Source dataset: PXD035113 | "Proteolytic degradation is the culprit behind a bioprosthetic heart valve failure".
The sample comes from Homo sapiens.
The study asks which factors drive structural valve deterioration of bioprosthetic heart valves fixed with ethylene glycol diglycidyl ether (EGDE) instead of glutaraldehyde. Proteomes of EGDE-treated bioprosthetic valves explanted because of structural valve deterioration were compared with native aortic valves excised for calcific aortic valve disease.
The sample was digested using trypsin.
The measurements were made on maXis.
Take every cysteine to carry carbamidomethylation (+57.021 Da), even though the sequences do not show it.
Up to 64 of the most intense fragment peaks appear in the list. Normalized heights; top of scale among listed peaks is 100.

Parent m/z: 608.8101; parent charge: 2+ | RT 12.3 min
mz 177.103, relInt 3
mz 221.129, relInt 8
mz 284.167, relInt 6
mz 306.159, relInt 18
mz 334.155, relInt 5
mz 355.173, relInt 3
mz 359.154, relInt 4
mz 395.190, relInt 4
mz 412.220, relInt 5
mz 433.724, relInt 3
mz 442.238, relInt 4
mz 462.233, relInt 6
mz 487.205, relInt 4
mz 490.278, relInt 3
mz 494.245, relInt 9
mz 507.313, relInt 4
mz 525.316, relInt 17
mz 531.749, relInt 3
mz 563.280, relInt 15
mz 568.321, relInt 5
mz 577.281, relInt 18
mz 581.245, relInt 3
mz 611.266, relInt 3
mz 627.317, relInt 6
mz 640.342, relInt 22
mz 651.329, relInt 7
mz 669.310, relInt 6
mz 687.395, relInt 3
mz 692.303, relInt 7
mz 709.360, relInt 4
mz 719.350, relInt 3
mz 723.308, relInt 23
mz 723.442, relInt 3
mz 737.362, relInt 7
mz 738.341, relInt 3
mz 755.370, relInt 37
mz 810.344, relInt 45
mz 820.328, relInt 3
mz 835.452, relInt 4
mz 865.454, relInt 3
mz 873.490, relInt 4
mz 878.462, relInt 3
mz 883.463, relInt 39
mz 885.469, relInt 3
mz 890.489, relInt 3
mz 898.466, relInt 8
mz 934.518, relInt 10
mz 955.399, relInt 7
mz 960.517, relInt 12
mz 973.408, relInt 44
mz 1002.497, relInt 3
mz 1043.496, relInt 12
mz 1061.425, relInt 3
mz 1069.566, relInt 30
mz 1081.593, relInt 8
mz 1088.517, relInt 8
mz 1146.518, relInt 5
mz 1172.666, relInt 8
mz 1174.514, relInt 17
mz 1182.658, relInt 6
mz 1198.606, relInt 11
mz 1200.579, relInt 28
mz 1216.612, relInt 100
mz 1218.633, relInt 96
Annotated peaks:
525.316: y4
640.342: y5 +N[Deamidated]
755.370: y6 +D
883.463: y7 +K
442.238: y7^2
334.155: b2 +FW
577.281: b4 +KD
692.303: b5 +N[Deamidated]
737.362: y6-18
738.341: y6-17
865.454: y7-18
433.724: y7-17^2
306.159: a2
1216.612: parent
359.154: int KDN[Deamidated]
Possible peptides:
  FWKDN[Deamidated]LQHK - 99%
PTMs: deamidation on N5
Molecular formula: C57H81N15O15
Precursor mass error: +1.6 ppm
Bonds covered: 4 of 8
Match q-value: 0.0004
From protein: Complement C5 (C5, P01031)
Position in protein: 1227-1235
Observed mass: 1215.606 Da
Order taken from the database: F1-W2, L6-K9